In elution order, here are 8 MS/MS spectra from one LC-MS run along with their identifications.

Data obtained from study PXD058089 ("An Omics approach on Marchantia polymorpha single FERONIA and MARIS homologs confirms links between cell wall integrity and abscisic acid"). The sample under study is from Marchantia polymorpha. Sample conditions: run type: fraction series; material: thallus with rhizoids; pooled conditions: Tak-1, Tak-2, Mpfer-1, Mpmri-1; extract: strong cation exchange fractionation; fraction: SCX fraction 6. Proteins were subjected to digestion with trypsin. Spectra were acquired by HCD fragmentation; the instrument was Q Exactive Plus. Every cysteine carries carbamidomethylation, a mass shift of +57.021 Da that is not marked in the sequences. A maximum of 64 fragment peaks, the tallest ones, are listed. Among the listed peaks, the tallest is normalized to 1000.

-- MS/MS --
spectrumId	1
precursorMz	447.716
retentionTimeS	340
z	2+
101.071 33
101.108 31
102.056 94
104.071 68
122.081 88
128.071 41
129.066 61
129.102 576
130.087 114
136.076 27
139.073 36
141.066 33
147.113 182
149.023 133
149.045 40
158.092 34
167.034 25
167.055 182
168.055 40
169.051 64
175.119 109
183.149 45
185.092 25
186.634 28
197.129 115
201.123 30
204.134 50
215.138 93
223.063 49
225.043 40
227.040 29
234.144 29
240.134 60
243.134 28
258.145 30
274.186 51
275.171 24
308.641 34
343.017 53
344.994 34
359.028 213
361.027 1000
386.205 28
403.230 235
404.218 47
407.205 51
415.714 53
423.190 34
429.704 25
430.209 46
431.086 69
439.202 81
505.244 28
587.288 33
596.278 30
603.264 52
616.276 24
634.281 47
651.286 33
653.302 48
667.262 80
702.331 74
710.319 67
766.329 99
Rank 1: KVEDM[Oxidation]EK, probability 90%
Formula: C36H63N9O15S | Explained intensity: 28% | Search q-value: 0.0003 | Residues whose order the peaks leave open: E3-D4, M5-E6
Assigned peaks: 101.108 a1; 102.056 imm. E; 129.102 y1-18; 130.087 y1-17; 147.113 y1; 258.145 y2-18; 415.714 precursor-64^2+; 423.190 y3; 439.202 precursor-17^2+; 603.264 y5-64; 667.262 y5; 702.331 y6-64; 766.329 y6

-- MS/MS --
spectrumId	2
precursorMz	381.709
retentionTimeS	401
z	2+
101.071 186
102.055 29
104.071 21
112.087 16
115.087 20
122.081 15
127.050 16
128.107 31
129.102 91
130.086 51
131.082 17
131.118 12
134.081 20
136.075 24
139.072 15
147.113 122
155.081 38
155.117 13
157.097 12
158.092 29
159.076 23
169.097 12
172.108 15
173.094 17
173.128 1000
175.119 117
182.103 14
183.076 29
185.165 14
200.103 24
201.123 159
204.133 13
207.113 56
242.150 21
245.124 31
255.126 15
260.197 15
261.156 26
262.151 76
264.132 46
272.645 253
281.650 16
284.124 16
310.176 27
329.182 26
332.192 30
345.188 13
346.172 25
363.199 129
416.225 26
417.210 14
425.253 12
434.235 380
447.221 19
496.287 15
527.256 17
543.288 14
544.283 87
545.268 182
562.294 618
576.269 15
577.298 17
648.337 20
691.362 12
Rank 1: SLQATSR, probability 99%
Formula: C30H55N11O12 | Explained intensity: 77% | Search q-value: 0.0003 | Residues whose order the peaks leave open: S1-L2
Assigned peaks: 101.071 imm. Q; 112.087 imm. R-17; 158.092 y1-17; 172.108 internal-QA-28; 173.128 a2; 175.119 y1; 200.103 internal-QA; 201.123 b2; 242.150 internal-LQ; 245.124 y2-17; 262.151 y2; 272.645 y5-18^2+; 281.650 y5^2+; 329.182 b3; 345.188 y3-18; 346.172 y3-17; 363.199 y3; 416.225 y4-18; 417.210 y4-17; 434.235 y4; 544.283 y5-18; 545.268 y5-17; 562.294 y5
Likely co-fragmented peptide: GKAPAAAEDAGGK, charge 3, m/z 381.53; its peaks: 147.113 y1; 204.133 y2; 261.156 y3; 332.192 y4; 425.253 b5; 447.221 y5; 496.287 b6

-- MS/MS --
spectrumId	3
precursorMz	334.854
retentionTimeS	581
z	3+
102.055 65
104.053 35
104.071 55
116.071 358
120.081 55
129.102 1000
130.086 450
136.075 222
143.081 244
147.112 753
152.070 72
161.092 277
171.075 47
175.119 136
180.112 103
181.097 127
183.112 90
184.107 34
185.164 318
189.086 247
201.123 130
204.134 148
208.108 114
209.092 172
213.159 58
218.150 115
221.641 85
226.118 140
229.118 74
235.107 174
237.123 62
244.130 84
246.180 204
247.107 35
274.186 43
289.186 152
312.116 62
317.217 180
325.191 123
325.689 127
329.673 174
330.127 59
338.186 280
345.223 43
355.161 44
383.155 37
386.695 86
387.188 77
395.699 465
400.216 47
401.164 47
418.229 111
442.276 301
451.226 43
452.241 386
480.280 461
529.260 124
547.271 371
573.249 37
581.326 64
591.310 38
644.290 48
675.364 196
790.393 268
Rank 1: VLDKEEAAK, probability 99%
Formula: C43H75N11O16 | Explained intensity: 58% | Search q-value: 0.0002 | Residues whose order the peaks leave open: none
Assigned peaks: 102.055 imm. E; 129.102 y1-18; 130.086 y1-17; 143.081 internal-AA; 147.112 y1; 185.164 a2; 201.123 y2-17; 213.159 b2; 218.150 y2; 229.118 internal-LD; 244.130 internal-DK; 289.186 y3; 312.116 internal-EEA-18; 329.673 y6-17^2+; 330.127 internal-EEA; 338.186 y6^2+; 386.695 y7-18^2+; 387.188 y7-17^2+; 395.699 y7^2+; 400.216 y4-18; 401.164 internal-EEAA; 418.229 y4; 452.241 y8^2+; 529.260 y5-18; 547.271 y5; 675.364 y6; 790.393 y7

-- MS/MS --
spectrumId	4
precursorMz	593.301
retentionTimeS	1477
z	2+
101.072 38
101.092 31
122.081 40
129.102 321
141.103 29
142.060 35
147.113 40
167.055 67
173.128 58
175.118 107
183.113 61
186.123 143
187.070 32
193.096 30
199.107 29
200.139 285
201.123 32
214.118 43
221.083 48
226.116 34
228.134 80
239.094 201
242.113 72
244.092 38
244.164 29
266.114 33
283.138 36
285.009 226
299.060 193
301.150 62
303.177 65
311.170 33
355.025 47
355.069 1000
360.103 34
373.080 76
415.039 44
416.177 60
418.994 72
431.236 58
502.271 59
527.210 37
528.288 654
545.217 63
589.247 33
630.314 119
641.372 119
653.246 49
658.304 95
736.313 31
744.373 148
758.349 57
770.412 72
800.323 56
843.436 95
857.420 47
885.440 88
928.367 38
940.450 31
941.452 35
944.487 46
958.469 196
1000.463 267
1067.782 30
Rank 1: GKDDEIPGAAGR, probability 90%
Formula: C48H80N16O19 | Explained intensity: 31% | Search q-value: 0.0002 | Residues whose order the peaks leave open: G1-K2, G8-A9, A10-G11
Assigned peaks: 175.118 y1; 186.123 b2; 226.116 internal-PGA; 283.138 b3-18; 301.150 b3; 303.177 y3; 360.103 internal-DDE; 416.177 b4; 431.236 y5; 527.210 b5-18; 528.288 y6; 545.217 b5; 641.372 y7; 658.304 b6; 770.412 y8; 885.440 y9; 1000.463 y10

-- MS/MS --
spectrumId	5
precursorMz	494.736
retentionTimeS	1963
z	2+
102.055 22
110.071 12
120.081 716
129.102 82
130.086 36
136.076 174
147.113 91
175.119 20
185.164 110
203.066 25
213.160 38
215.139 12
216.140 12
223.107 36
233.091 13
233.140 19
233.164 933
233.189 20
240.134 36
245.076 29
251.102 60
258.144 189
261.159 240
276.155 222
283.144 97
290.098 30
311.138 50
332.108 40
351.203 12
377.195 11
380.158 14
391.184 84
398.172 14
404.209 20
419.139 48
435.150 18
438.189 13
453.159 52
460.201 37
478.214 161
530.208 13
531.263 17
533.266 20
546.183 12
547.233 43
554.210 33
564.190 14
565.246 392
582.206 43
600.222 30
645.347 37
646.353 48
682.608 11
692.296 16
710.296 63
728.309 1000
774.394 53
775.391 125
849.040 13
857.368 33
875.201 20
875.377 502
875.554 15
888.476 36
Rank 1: IFYSSDEK, probability 99%
Formula: C45H65N9O16 | Explained intensity: 86% | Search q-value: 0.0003 | Residues whose order the peaks leave open: none
Assigned peaks: 102.055 imm. E; 120.081 imm. F; 129.102 y1-18; 130.086 y1-17; 136.076 imm. Y; 147.113 y1; 203.066 internal-SD; 223.107 internal-YS-28; 233.091 internal-YS-18; 233.164 a2; 245.076 internal-DE; 251.102 internal-YS; 258.144 y2-18; 261.159 b2; 276.155 y2; 283.144 internal-FY-28; 290.098 internal-SSD; 311.138 internal-FY; 332.108 internal-SDE; 380.158 internal-FYS-18; 391.184 y3; 398.172 internal-FYS; 419.139 internal-SSDE; 438.189 y7^2+; 453.159 internal-YSSD; 460.201 y4-18; 478.214 y4; 547.233 y5-18; 565.246 y5; 710.296 y6-18; 728.309 y6; 857.368 y7-18; 875.377 y7

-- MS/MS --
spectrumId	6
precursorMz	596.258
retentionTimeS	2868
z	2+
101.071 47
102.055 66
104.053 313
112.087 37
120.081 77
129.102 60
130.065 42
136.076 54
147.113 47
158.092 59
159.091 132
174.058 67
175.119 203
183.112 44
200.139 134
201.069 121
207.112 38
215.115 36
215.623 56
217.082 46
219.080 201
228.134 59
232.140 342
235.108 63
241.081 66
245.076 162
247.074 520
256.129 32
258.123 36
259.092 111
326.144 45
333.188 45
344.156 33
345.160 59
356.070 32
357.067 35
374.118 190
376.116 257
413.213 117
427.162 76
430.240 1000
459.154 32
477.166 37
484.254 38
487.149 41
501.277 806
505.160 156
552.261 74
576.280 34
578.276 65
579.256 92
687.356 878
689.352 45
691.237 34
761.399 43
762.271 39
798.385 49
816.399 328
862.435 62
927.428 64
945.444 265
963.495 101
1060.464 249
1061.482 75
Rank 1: MDEEWAPASR, probability 99%
Formula: C50H74N14O18S | Explained intensity: 75% | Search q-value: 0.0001 | Residues whose order the peaks leave open: A8-S9
Assigned peaks: 102.055 imm. E; 104.053 imm. M; 112.087 imm. R-17; 158.092 y1-17; 159.091 imm. W; 175.119 y1; 217.082 internal-DE-28; 219.080 a2; 241.081 internal-EE-18; 245.076 internal-DE; 247.074 b2; 256.129 internal-PAS; 258.123 internal-WA; 259.092 internal-EE; 333.188 y3; 374.118 internal-DEE; 376.116 b3; 413.213 y4-17; 430.240 y4; 477.166 a4; 484.254 y5-17; 487.149 b4-18; 501.277 y5; 505.160 b4; 687.356 y6; 691.237 b5; 762.271 b6; 798.385 y7-18; 816.399 y7; 927.428 y8-18; 945.444 y8; 1060.464 y9

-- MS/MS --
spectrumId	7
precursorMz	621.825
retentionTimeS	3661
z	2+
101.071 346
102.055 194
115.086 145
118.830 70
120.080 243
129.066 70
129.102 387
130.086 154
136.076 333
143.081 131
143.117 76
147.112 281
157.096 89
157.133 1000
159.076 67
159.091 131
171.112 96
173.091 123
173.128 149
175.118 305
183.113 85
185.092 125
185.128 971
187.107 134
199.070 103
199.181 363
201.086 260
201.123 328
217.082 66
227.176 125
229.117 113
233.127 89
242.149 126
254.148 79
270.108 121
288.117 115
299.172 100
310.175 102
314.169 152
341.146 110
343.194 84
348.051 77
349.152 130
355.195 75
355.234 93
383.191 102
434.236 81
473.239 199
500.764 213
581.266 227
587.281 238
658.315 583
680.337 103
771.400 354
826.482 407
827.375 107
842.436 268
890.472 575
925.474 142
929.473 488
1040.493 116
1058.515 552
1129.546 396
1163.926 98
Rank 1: IAESAIANYYK, probability 99%
Formula: C57H87N13O18 | Explained intensity: 58% | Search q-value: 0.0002 | Residues whose order the peaks leave open: none
Assigned peaks: 102.055 imm. E; 129.102 y1-18; 130.086 y1-17; 136.076 imm. Y; 147.112 y1; 157.133 a2; 159.076 internal-SA; 173.091 internal-AE-28; 185.128 b2; 199.070 internal-ES-18; 201.086 internal-AE; 217.082 internal-ES; 270.108 internal-AES-18; 288.117 internal-AES; 299.172 internal-IAN; 310.175 y2; 314.169 b3; 343.194 internal-SAIA; 349.152 internal-ANY; 383.191 b4-18; 473.239 y3; 587.281 y4; 658.315 y5; 771.400 y6; 842.436 y7; 929.473 y8; 1040.493 y9-18; 1058.515 y9; 1129.546 y10

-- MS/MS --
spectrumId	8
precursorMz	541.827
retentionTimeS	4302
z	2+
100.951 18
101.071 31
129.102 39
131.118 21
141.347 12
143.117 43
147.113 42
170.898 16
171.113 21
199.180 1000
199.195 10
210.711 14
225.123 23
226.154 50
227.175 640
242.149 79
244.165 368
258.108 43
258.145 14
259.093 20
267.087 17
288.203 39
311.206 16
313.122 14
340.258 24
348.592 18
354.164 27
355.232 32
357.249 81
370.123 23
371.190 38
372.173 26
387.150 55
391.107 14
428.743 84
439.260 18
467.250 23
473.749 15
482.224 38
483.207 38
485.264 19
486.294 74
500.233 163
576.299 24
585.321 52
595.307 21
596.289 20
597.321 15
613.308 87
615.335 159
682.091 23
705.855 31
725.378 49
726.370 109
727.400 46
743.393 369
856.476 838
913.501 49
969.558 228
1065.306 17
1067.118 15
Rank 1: ILLQEELPK, probability 99%
Formula: C50H87N11O15 | Explained intensity: 84% | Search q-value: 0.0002 | Residues whose order the peaks leave open: none
Assigned peaks: 101.071 imm. Q; 129.102 y1-18; 147.113 y1; 199.180 a2; 226.154 y2-18; 227.175 b2; 242.149 internal-LQ; 244.165 y2; 258.108 internal-QE; 259.093 internal-EE; 340.258 b3; 354.164 internal-EEL-18; 355.232 internal-LLQ; 357.249 y3; 371.190 internal-LQE; 372.173 internal-EEL; 387.150 internal-QEE; 428.743 y7^2+; 486.294 y4; 500.233 internal-LQEE; 597.321 y5-18; 615.335 y5; 725.378 y6-18; 726.370 y6-17; 743.393 y6; 856.476 y7; 969.558 y8